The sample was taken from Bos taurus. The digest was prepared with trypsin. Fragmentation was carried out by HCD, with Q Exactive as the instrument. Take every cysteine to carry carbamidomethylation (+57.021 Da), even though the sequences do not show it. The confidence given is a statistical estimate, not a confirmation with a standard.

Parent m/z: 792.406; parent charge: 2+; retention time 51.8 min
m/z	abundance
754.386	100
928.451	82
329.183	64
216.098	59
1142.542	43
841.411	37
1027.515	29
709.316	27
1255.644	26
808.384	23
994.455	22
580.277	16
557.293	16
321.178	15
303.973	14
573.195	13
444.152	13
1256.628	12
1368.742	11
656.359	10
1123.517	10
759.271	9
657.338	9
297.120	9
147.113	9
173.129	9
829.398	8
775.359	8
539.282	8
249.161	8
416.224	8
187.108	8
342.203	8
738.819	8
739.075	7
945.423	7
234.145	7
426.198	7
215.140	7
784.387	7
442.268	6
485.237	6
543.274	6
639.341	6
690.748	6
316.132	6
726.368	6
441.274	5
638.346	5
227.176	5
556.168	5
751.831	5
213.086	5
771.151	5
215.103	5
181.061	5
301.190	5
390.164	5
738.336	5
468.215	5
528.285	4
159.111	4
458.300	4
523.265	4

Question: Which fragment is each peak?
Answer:
m/z 416.224: y4
m/z 657.338: y7 +PSG
m/z 754.386: y8 +P
m/z 841.411: y9 +S
m/z 928.451: y10 +S
m/z 1027.515: y11 +V
m/z 1142.542: y12 +D
m/z 1255.644: y13 +L
m/z 216.098: b2 +SQ
m/z 329.183: b3 +L
m/z 442.268: b4 +L
m/z 557.293: b5 +D
m/z 656.359: b6 +V
m/z 539.282: b5-18
m/z 638.346: b6-18
m/z 639.341: b6-17
m/z 726.368: b7-17
m/z 301.190: a3
m/z 187.108: int. VS
m/z 215.103: int. DV
m/z 227.176: int. LL
m/z 342.203: int. LLD
m/z 426.198: int. PPSGS
m/z 441.274: int. LLDV

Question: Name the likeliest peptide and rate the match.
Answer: SQLLDVSSPPSGSPGR (99%)

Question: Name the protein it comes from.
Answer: Ankyrin repeat and LEM domain-containing protein 2 (ANKLE2, E1BFD1), residues 902 to 917.

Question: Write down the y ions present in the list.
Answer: y4, y7, y8, y9, y10, y11, y12 and y13.

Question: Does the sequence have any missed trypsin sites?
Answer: Missed cleavages: none.